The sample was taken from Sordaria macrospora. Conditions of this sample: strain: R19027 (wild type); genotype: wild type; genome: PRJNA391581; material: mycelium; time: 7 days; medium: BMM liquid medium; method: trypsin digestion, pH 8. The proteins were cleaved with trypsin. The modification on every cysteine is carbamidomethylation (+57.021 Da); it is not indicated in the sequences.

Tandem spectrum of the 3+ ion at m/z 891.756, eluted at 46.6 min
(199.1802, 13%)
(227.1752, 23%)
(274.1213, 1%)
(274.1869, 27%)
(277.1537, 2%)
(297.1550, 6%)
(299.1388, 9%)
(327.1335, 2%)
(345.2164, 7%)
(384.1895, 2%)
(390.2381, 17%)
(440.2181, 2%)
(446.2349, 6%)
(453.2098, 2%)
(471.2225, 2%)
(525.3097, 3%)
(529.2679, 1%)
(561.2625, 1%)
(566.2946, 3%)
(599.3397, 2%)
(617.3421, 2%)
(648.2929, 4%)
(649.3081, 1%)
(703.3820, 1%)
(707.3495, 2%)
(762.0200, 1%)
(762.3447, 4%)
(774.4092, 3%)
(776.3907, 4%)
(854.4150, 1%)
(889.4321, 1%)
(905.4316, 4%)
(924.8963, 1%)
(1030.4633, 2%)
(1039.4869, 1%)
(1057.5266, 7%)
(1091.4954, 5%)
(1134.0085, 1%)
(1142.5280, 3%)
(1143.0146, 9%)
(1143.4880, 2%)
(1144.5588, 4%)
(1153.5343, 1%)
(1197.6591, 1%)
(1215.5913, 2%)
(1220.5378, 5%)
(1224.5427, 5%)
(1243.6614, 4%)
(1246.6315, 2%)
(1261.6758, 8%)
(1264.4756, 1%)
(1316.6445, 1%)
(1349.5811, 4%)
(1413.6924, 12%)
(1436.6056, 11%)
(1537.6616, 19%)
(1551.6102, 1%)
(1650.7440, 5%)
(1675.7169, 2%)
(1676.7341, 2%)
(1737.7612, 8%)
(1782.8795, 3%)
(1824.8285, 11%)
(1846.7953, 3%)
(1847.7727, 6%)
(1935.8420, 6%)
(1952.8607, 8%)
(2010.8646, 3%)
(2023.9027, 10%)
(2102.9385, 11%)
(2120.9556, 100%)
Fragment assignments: 2120.9556 (y20), 274.1869 (y2), 227.1752 (b2), 1537.6616 (y14), 390.2381 (b3), 199.1802 (a2), 2102.9385 (y20-H2O), 1436.6056 (y13), 2023.9027 (y19), 299.1388 (internal-YY-CO), 1952.8607 (y18), 1737.7612 (y16), 297.1550 (internal-PAQ), 446.2349 (y4), 1935.8420 (y18-NH3), 1091.4954 (y10), 1220.5378 (y11), 1650.7440 (y15), 905.4316 (y8), 1349.5811 (y12), 776.3907 (y7), 648.2929 (y6), 327.1335 (internal-YY), 277.1537 (internal-LY), 384.1895 (internal-PAQS), 440.2181 (internal-LYY), 471.2225 (internal-PAQSS), 703.3820 (b6-H2O), 561.2625 (y5)
Match: LLYYPAQSSITSEEGEEKSDGDVR (99%)
Molecular formula: C114H177N29O45
Calculated mass: 2672.2453 Da
Cleavages seen: 18 of 23
Residues whose order the peaks leave open: Q7-S8, G15-E16, G21-D22, V23-R24